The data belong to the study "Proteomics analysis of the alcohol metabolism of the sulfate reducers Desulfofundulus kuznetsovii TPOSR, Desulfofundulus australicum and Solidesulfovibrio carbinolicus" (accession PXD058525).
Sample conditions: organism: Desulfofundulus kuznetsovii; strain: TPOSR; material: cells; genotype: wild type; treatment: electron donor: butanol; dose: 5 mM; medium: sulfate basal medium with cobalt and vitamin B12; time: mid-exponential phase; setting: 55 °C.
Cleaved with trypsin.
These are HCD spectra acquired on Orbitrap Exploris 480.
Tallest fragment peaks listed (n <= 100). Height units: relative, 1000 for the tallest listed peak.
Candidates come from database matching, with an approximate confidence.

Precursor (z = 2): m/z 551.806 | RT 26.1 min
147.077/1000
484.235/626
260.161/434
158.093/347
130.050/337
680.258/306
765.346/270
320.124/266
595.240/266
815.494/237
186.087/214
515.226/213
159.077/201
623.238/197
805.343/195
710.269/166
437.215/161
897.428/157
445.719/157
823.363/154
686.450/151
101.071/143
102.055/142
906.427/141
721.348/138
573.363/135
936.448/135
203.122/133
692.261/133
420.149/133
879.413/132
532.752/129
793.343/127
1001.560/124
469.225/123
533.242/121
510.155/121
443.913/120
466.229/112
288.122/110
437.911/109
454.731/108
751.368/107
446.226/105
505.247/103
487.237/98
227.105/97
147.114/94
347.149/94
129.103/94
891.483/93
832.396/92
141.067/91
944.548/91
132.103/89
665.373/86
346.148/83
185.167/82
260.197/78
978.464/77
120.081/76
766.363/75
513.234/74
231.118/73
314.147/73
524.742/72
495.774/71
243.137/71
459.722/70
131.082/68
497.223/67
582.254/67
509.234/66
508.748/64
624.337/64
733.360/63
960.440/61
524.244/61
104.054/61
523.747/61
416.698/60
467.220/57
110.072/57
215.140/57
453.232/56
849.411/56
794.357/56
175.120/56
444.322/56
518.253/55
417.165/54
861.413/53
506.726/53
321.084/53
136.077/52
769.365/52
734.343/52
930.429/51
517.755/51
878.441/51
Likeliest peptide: TGEEIEAILK - 90%
Molecular formula: C48H83N11O18 | Matched intensity: 13% | Bond coverage: 8 of 9 | Residues whose order the peaks leave open: A7-I8
Peak labels:
mz,ion
102.06,imm E
129.10,y1-H2O
131.08,a2
141.07,b2-H2O
147.11,y1
159.08,b2
260.20,y2
288.12,b3
417.17,b4
444.32,y4
573.36,y5
686.45,y6
815.49,y7
944.55,y8
1001.56,y9